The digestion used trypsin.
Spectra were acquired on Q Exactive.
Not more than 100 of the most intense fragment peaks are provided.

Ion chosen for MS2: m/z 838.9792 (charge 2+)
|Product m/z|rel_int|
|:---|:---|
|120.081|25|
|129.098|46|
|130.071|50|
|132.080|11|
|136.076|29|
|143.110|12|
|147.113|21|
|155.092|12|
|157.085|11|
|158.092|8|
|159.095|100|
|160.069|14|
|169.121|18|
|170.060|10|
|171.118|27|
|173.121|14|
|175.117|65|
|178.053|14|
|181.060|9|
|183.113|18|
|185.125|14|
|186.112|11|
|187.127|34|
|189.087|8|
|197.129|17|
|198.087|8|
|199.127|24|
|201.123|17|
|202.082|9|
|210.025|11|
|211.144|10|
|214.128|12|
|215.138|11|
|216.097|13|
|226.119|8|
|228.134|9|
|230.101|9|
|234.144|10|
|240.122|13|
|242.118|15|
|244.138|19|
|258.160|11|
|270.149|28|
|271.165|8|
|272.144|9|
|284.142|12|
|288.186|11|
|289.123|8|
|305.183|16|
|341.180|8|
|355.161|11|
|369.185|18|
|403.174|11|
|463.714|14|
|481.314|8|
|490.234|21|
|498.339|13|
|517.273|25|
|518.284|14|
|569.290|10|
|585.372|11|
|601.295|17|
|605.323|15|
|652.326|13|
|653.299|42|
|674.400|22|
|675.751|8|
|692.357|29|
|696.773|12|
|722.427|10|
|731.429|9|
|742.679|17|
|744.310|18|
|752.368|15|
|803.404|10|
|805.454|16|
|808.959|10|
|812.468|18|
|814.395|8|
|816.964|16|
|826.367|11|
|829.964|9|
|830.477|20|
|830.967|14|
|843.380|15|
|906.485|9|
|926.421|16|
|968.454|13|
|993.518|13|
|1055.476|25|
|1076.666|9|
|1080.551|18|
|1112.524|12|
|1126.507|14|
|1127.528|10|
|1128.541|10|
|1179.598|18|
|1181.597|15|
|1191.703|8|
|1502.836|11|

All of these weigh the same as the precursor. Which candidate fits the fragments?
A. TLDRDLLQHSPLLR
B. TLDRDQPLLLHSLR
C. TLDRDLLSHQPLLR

Choose A, TLDRDLLQHSPLLR.

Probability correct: 0.99
Peak identities: 175.117 [y1] | 674.400 [y11 2+] | 830.477 [parent-NH3 2+] | 1179.598 [b10] | 601.295 [b5] | 197.129 [b2-H2O] | 498.339 [y4] | 585.372 [y5] | 215.138 [b2] | 1502.836 [b13] | 722.427 [y6] | 1076.666 [y9] | 829.964 [parent-H2O 2+] | 481.314 [y4-NH3] | 158.092 [y1-NH3] | 1191.703 [y10]